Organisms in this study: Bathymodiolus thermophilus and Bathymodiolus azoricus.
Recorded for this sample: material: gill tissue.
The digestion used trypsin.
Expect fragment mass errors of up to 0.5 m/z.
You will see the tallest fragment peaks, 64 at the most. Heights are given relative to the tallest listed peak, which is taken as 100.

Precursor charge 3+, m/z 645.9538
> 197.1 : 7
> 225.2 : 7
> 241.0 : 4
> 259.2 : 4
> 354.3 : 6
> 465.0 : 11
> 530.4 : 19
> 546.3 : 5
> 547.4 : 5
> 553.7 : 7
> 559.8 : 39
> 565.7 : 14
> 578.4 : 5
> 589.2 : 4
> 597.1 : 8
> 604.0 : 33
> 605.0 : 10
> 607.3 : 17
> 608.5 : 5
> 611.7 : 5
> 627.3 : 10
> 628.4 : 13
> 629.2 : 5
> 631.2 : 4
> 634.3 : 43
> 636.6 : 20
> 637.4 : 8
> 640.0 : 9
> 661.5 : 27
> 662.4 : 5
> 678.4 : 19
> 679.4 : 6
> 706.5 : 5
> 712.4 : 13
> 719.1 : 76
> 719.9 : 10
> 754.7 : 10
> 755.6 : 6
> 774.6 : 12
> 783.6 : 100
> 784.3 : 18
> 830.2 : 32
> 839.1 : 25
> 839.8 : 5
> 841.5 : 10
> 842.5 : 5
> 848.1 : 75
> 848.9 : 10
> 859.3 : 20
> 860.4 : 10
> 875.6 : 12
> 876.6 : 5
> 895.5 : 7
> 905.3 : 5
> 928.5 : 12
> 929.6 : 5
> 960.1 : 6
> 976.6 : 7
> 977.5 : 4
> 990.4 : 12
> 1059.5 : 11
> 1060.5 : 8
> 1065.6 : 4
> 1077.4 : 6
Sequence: QLEEDDFMSYASMNKK
ID confidence: high, 99%
Molecular formula: C82H126N20O30S2; Error: +0.3 ppm; Share of listed intensity explained: 60%; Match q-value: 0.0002; Precursor neutral mass: 1934.840 Da; Residues the ladder does not order: Q1-L2, S12-K16
Fragment assignments: 225.2 b2-NH3+, 465.0 y8++, 530.4 y9++, 565.7 y14+++, 604.0 y10++, 607.3 y5+, 640.0 prec-H2O+++, 661.5 y11++, 678.4 y6+, 679.4 y6+ 13C, 712.4 b6-H2O+, 719.1 y12++, 774.6 b13++ or y13-H2O++, 783.6 y13++, 839.1 y14-H2O++, 841.5 y7+, 842.5 y7+ 13C, 848.1 y14++, 859.3 b7-H2O+, 860.4 b7-H2O+ 13C, 928.5 y8+, 929.6 y8+ 13C, 990.4 b8-H2O+, 1059.5 y9+, 1060.5 y9+ 13C, 1077.4 b9-H2O+